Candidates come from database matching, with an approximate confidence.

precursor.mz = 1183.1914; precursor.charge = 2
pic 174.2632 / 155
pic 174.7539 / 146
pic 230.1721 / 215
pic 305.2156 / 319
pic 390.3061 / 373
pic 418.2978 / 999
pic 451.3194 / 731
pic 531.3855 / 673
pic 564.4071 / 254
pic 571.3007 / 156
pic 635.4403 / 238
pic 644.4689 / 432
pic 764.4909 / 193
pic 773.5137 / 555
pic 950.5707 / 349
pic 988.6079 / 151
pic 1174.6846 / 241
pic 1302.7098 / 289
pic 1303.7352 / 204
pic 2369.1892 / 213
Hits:
1. (tmtpro)-LLLEQSANEIWEAIK(tmtpro)	high, 99%
Modified residues: a TMTpro tag on the N-terminus and a TMTpro tag on K15; Molecular formula: C96[13C]14H179N21[15N]4O31; Monoisotopic mass: 2364.3550 Da; Error: +5.6 ppm; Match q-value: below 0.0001; From protein: Ubiquitin-like modifier-activating enzyme ATG7 (Atg7, Q9D906); Protein's organism: Mus musculus; Order taken from the database: Q5-S6, A7-E9
Annotation:
pic 174.2632 / 155 none
pic 174.7539 / 146 none
pic 230.1721 / 215 none
pic 305.2156 / 319 intact tag
pic 390.3061 / 373 a_1
pic 418.2978 / 999 b_1
pic 451.3194 / 731 y_1
pic 531.3855 / 673 b_2
pic 564.4071 / 254 y_2
pic 571.3007 / 156 none
pic 635.4403 / 238 y_3
pic 644.4689 / 432 b_3
pic 764.4909 / 193 y_4
pic 773.5137 / 555 b_4
pic 950.5707 / 349 y_5
pic 988.6079 / 151 b_6
pic 1174.6846 / 241 p-NH3++
pic 1302.7098 / 289 b_9
pic 1303.7352 / 204 none
pic 2369.1892 / 213 none

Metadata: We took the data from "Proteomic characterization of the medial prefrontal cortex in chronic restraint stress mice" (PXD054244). Sample from Mus musculus. Conditions of this sample: material: medial prefrontal cortex. Enzymatic digestion was performed using trypsin. Mass spectrometer used: Orbitrap Fusion Lumos.